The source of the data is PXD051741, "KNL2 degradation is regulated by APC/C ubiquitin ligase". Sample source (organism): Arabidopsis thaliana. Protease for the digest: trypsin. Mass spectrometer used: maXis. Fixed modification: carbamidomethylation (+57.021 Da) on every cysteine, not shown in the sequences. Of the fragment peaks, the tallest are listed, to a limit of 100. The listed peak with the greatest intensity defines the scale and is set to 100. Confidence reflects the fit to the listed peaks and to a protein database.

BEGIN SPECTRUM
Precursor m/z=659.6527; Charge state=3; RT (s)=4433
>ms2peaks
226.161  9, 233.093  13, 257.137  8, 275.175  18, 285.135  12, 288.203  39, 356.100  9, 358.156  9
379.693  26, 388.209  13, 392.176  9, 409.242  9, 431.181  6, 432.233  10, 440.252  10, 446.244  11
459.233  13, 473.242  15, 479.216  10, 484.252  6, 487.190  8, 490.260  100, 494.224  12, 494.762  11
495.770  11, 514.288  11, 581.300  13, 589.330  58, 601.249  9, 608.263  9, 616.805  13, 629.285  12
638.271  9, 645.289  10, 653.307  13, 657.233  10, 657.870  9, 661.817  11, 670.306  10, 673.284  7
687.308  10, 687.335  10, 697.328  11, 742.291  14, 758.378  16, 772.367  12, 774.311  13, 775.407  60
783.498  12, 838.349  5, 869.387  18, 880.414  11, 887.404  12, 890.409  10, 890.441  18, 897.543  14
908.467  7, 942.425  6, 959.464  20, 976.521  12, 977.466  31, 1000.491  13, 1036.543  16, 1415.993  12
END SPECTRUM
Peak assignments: y2 = 288.20, y4 = 490.26, y5 = 589.33, y6 = 775.41, y6++ = 388.21, y7 = 890.44, y8 = 977.47, b6 = 687.31, b8 = 887.40, b9 = 1000.49, y4-NH3 = 473.24, y6-NH3 = 758.38, y6-NH3++ = 379.69, y8-H2O = 959.46, y15-NH3++ = 880.41, b8-H2O = 869.39
Candidates:
- SLIEDEAELSDWVSDLR - 99%
PTMs: none
Chemical formula: C85H133N21O33
Precursor error: -0.6 ppm
Share of listed intensity explained: 48%
Bond coverage: 8 of 16
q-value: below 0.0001
Stretches of unproven order: S1-E6, A7-E8, S14-D15, L16-R17